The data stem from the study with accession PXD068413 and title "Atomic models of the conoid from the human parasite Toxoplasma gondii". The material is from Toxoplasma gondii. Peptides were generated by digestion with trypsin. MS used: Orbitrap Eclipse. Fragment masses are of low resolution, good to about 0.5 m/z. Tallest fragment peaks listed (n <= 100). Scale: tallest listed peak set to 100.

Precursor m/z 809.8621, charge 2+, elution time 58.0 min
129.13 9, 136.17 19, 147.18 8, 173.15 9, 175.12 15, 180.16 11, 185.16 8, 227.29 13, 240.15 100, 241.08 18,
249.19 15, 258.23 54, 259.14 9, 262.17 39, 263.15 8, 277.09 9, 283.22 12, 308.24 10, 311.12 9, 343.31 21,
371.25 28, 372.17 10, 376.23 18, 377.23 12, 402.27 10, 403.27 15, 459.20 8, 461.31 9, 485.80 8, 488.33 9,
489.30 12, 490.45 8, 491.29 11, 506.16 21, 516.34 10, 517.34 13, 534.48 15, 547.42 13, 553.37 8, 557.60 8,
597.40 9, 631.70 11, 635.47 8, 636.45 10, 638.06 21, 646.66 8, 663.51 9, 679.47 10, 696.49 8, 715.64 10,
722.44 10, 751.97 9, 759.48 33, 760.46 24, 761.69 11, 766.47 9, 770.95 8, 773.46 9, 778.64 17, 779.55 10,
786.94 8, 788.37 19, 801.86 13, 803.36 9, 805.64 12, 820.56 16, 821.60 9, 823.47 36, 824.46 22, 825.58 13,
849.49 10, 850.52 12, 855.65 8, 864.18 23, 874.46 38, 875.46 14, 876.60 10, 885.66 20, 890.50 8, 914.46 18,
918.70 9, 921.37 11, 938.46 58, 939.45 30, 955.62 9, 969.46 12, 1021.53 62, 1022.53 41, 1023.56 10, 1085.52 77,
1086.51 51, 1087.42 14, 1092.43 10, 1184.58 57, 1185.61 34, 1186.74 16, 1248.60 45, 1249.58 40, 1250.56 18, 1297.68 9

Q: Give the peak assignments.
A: y1 175.12, y2 262.17, y3 377.23, y4 491.29, y6 766.47, y7 823.47, y8 938.46, y9 1085.52, y10 1248.60, b3 258.23, b4 371.25, y8-NH3 921.37, b3-H2O 240.15, b5-H2O 516.34, b6-H2O 663.51, a4 343.31, b5 or y9-H2O++ 534.48, Y immonium 136.17, b4 isotope 372.17, y7 isotope 824.46, y8 isotope 939.45, y9 isotope 1086.51, y10 isotope 1249.58

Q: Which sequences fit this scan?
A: GSLLYFDGQM(ox)NDSR [99%]

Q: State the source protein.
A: Glycerol-3-phosphate dehydrogenase (TGME49_263730, S8GML9), residues 221 to 234.

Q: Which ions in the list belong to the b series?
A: b3 and b4.

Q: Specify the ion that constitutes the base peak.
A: m/z 240.15 = b3-H2O; the first 3 residues (GSL), charge 1+ after loss of water.